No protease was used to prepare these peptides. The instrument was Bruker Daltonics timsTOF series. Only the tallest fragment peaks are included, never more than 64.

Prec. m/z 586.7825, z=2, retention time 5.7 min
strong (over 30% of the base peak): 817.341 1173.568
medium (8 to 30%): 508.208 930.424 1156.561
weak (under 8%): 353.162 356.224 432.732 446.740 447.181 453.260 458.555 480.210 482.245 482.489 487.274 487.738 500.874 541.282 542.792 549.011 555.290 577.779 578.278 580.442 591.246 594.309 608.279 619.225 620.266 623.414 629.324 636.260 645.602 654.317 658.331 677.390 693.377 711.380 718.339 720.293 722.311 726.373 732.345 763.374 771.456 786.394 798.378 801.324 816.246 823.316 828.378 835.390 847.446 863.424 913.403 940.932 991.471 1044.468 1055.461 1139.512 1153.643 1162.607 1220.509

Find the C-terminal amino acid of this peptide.
Tyrosine (Y).

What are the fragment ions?
591.246: y5, 720.293: y6, 817.341: y7, 930.424: y8, 1044.468: y9, 356.224: b3, 726.373: b7, 863.424: b8, 991.471: b9, 913.403: y8-NH3, 487.738: b9-NH3²⁺, 577.779: parent-H2O²⁺, 578.278: parent-NH3²⁺, 508.208: int. PEGSH, 636.260: int. PEGSHQ

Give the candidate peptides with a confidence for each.
#1 KNIPEGSHQY: 99%

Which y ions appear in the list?
y5, y6, y7, y8 and y9.

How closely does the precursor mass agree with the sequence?
Calculated m/z: 586.7884; error: -10.0 ppm.